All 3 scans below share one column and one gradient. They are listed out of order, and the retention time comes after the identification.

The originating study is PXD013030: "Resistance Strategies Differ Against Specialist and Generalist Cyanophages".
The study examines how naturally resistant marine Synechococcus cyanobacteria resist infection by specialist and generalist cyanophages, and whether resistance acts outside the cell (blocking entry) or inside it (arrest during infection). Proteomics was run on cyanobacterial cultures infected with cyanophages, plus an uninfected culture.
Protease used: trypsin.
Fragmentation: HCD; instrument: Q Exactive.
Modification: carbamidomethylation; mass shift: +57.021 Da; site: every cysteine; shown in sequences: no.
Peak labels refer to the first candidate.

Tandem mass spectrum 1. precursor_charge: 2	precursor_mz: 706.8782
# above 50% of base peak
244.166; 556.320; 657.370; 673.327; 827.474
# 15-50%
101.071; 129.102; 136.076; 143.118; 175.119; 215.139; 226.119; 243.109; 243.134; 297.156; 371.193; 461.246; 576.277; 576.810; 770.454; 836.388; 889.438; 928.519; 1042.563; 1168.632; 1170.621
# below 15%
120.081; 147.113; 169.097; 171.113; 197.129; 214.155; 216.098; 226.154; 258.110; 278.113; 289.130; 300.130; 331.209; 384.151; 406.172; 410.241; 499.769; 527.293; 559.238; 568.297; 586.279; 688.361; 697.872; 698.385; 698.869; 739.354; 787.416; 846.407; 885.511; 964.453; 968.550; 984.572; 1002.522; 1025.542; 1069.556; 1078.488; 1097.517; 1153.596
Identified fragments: [(175.119, "y(1)"), (331.209, "y(3)"), (556.320, "y(5)"), (657.370, "y(6)"), (770.454, "y(7)"), (827.474, "y(8)"), (928.519, "y(9)"), (1042.563, "y(10)"), (1170.621, "y(11)"), (243.134, "b(2)"), (371.193, "b(3)"), (586.279, "b(5)"), (1025.542, "y(10)-NH3"), (1153.596, "y(11)-NH3"), (576.810, "y(11)-H2O(2+)"), (739.354, "b(7)-NH3"), (215.139, "a(2)"), (697.872, "precursor-H2O(2+)"), (101.071, "Q immonium")]
Best candidate: IEQNTGLTPQGVR (prob. 99%)
Elution time: 86.0 minutes

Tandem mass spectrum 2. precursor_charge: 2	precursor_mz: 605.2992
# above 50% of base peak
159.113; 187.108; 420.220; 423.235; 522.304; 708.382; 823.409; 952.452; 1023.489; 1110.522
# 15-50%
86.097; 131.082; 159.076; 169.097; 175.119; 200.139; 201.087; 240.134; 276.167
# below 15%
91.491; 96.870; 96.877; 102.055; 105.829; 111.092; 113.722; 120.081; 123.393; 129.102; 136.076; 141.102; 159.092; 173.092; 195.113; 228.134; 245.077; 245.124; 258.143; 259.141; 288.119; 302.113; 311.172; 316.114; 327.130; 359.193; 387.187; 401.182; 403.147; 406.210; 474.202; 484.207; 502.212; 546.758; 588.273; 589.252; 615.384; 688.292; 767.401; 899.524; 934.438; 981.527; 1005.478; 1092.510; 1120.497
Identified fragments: [(175.119, "y(1)"), (276.167, "y(2)"), (423.235, "y(3)"), (522.304, "y(4)"), (708.382, "y(5)"), (823.409, "y(6)"), (952.452, "y(7)"), (1023.489, "y(8)"), (1110.522, "y(9)"), (187.108, "b(2)"), (258.143, "b(3)"), (387.187, "b(4)"), (502.212, "b(5)"), (688.292, "b(6)"), (934.438, "b(8)"), (259.141, "y(2)-NH3"), (406.210, "y(3)-NH3"), (1005.478, "y(8)-H2O"), (1092.510, "y(9)-H2O"), (546.758, "y(9)-H2O(2+)"), (169.097, "b(2)-H2O"), (240.134, "b(3)-H2O"), (484.207, "b(5)-H2O"), (159.113, "a(2)"), (359.193, "a(4)"), (131.082, "internal SA-CO"), (159.076, "internal SA"), (173.092, "internal AE-CO"), (201.087, "internal AE"), (245.077, "internal ED"), (288.119, "internal SAE"), (302.113, "internal DW"), (316.114, "internal AED"), (401.182, "internal DWV"), (403.147, "internal SAED"), (102.055, "E immonium"), (120.081, "F immonium"), (159.092, "W immonium")]
Best candidate: VSAEDWVFTR (prob. 99%)
Elution time: 157.9 minutes

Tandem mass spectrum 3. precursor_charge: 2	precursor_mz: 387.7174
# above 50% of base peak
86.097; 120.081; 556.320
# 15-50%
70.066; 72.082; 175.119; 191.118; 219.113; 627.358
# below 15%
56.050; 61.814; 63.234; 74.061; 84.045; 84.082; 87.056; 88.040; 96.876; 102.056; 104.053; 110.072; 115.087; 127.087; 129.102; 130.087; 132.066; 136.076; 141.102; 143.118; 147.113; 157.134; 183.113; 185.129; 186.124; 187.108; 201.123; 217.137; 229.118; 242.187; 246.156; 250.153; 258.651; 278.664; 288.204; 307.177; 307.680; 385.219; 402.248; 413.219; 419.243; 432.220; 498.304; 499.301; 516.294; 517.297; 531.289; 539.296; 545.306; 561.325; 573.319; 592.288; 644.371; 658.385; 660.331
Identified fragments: [(175.119, "y(1)"), (288.204, "y(2)"), (402.248, "y(3)"), (499.301, "y(4)"), (250.153, "y(4)(2+)"), (556.320, "y(5)"), (278.664, "y(5)(2+)"), (627.358, "y(6)"), (219.113, "b(2)"), (385.219, "y(3)-NH3"), (539.296, "y(5)-NH3"), (191.118, "a(2)"), (70.066, "P immonium"), (86.097, "L/I immonium"), (87.056, "N immonium"), (120.081, "F immonium")]
Best candidate: FAGPNLR (prob. 99%)
Elution time: 84.6 minutes